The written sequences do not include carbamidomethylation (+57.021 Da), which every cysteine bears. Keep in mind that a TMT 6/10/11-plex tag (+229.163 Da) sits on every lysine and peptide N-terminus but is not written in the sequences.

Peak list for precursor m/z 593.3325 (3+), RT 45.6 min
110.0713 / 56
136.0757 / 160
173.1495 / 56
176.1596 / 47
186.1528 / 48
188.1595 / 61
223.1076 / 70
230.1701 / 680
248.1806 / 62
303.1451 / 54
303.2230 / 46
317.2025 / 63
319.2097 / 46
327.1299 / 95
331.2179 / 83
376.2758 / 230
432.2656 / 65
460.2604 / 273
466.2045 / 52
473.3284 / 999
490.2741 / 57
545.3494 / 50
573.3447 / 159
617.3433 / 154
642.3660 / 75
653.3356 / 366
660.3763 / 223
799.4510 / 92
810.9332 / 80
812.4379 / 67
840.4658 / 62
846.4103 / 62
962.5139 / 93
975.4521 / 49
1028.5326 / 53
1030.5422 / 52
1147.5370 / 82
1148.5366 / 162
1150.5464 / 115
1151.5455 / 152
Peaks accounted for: no ion series assigned
Putative peptide: no peptide assigned

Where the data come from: The sample derives from Mus musculus. Conditions of this sample: strain: C57BL/6J background; material: hippocampus; time: postnatal day 20; extract: total proteome (phospho-enrichment flow-through), high-pH reversed-phase fraction; tmt mix: 5 control and 5 Ndr1/2 double knockout hippocampi; fraction: high-pH fraction 4. The peptides come from proteins digested with trypsin. Which instrument and fragmentation? Orbitrap Eclipse and HCD.